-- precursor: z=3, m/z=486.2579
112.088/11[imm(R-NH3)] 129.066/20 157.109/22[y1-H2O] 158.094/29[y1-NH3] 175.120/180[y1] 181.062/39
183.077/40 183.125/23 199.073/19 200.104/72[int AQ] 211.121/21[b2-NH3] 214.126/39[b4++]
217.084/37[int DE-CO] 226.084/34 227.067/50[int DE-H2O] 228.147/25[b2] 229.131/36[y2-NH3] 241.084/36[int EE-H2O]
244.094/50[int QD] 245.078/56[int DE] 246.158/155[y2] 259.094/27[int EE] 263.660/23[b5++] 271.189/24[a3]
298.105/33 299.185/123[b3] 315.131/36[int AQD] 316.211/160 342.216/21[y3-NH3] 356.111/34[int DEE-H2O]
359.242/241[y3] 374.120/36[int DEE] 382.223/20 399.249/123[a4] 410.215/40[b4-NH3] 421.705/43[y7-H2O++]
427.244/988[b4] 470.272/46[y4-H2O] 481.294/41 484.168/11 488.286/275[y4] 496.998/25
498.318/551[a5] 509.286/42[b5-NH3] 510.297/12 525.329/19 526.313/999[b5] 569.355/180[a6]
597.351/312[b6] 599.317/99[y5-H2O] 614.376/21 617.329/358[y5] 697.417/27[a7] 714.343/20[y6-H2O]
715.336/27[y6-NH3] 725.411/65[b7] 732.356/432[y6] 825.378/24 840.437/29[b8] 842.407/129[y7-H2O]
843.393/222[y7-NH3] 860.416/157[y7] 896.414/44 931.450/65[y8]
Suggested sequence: RAAQVAQDEEIAR
Match confidence: 99%
Lower-ranked matches: none
Mods: none; Elemental formula: C59H101N21O22; Protein's organism: Homo sapiens; Precursor neutral mass: 1455.752 Da

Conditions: Sample organism: Homo sapiens. Note that fragmentation was by HCD.